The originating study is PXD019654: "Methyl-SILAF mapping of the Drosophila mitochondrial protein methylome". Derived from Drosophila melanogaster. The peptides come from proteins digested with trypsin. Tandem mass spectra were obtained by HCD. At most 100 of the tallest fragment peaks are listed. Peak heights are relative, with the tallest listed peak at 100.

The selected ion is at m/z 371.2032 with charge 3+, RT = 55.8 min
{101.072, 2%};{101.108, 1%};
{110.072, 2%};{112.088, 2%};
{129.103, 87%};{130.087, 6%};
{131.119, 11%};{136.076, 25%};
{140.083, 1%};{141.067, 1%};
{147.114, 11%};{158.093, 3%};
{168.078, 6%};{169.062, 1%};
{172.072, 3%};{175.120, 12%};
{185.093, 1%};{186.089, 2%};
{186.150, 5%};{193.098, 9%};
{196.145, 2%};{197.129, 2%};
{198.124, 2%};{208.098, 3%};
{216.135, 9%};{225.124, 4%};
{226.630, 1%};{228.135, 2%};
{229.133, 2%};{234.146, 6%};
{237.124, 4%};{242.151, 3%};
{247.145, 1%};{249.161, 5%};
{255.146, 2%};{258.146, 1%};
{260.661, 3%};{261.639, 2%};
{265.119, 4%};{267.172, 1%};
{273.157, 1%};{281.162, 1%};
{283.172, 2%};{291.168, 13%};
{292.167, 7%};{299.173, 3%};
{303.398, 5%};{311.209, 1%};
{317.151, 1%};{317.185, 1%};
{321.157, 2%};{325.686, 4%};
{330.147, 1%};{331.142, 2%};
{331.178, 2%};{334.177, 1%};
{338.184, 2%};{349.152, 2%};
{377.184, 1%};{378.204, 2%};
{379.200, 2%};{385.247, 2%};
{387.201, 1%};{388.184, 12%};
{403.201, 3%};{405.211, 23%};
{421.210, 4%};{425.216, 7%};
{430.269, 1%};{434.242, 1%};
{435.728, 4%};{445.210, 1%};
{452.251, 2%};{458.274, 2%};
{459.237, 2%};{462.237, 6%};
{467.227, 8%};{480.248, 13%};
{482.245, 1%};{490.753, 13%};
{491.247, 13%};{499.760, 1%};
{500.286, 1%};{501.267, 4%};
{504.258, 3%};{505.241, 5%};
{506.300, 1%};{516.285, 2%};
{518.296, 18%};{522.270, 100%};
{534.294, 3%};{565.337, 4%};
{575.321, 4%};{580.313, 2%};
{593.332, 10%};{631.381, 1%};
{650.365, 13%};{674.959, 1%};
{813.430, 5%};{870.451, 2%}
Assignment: IQGYKPSYR, probability 0.99
Mods: none; Monoisotopic mass: 1110.5822 Da; Mass error: +5.0 ppm; Share of listed intensity explained: 41%; From protein: LD23856p (FBgn 33734, Q7K4T8)
Labelled peaks: immonium Q 101.072, immonium K 101.108, immonium R-NH3 112.088, immonium Y 136.076, y(1)-NH3 158.093, y(1) 175.120, b(2)-NH3 225.124, b(2) 242.151, y(4)++ 261.639, b(3)-H2O 281.162, b(3) 299.173, y(2)-NH3 321.157, y(5)++ 325.686, y(2) 338.184, internal-QGY 349.152, b(7)-NH3++ 379.200, y(3) 425.216, a(4) 434.242, y(7)++ 435.728, b(4)-NH3 445.210, b(4) 462.237, y(8)-H2O++ 490.753, y(8)-NH3++ 491.247, y(8)++ 499.760, y(4)-H2O 504.258, y(4)-NH3 505.241, y(4) 522.270, y(5) 650.365, y(6) 813.430, y(7) 870.451
Apparently also in the isolation window: SKTYILNGSK [z=3] - y(1) 147.114, b(2) 216.135, y(2) 234.146, y(3) 291.168, b(3) 317.185, y(4) 405.211, b(4) 480.248, y(5) 518.296, b(5) 593.332, y(6) 631.381